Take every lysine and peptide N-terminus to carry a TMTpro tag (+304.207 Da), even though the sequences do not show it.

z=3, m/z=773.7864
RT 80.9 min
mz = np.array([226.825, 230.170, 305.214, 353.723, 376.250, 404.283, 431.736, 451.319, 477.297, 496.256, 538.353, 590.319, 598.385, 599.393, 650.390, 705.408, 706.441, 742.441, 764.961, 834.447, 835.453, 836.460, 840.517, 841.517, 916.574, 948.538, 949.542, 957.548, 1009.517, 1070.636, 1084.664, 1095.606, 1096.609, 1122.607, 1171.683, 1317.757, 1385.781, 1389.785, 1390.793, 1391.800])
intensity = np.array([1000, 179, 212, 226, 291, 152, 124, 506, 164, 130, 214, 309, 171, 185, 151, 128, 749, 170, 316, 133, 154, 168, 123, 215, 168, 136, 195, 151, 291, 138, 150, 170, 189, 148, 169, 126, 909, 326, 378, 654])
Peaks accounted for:
451.319 y(1) +K
538.353 y(2) +S
706.441 y(4) +PA
353.723 y(4)^2
916.574 y(6) +PI
1084.664 y(8) +PA
404.283 b(1) +V
650.390 b(3) +VM[Oxidation]
1009.517 b(6) +TEE
1122.607 b(7) +L
949.542 y(15)-18^2
1171.683 b(8)-64
1385.781 b(10)-18
305.214 cleaved tag
Assignment: VVM[Oxidation]TEELLPAPIPASK
Match probability: 99%
PTMs: oxidation on M3 | Elemental formula: C93[13C]14H181N19[15N]4O30S | Calculated mass: 2318.3417 Da | Error: -1.8 ppm | Intensity explained: 41% | Cleavages seen: 9 of 15 | Residues the ladder does not order: V2-M3, T4-E6, P9-A10, P11-I12, P13-A14

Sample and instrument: The proteins had been digested by trypsin. For these measurements the instrument was Orbitrap Fusion Lumos.